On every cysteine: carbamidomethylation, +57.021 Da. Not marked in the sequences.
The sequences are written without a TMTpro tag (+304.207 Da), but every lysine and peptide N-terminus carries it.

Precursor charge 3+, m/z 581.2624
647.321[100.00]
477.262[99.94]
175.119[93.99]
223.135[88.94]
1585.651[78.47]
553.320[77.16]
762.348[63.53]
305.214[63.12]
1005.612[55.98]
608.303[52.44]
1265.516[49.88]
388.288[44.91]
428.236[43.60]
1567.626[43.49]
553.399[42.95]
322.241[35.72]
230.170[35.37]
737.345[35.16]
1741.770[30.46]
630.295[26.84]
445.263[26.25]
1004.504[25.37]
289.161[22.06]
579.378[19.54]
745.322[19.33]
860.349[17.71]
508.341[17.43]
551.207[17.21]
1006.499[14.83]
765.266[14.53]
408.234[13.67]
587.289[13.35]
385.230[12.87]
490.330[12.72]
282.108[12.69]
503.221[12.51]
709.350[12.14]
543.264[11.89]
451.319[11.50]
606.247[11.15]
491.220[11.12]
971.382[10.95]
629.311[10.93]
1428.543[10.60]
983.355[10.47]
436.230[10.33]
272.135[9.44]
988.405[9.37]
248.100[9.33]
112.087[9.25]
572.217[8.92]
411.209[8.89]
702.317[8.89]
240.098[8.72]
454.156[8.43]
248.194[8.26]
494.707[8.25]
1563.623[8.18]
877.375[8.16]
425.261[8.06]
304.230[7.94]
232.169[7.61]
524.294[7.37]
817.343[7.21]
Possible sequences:
- GDMEQN[Deamidated]DSDNRR	near certain
Modifications: deamidation on N6 | Formula: C60[13C]7H109N21[15N]2O29S | Monoisotopic mass: 1740.7658 Da | Error: -0.2 ppm | Matched intensity: 53% | Protein match: Ras GTPase-activating protein-binding protein 2 (G3bp2, P97379) | Protein positions: 312-323 | Protein's organism: Mus musculus
Identified fragments:
112.087: imm(R-NH3)
175.119: y1
223.135: y3++
272.135: y4-NH3++
305.214: tag ion
428.236: y3-NH3
445.263: y3
477.262: b2
494.707: y8-NH3++
503.221: y8++
543.264: y4-NH3
608.303: b3
629.311: y5-H2O
630.295: y5-NH3
647.321: y5
709.350: a4
737.345: b4
745.322: y6-NH3
762.348: y6
860.349: y7-NH3
877.375: y7
988.405: y8-NH3
1265.516: y10
1741.770: precursor

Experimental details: The biological material was derived from Mus musculus. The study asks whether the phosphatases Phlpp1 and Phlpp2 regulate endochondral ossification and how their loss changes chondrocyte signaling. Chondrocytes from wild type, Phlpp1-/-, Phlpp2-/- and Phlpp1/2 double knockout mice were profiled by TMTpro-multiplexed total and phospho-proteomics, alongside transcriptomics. The sample: material: chondrocytes; extract: total protein (unenriched); fraction: 01. Digestion of the proteins employed trypsin. The mass spectrometer was Orbitrap Fusion Lumos.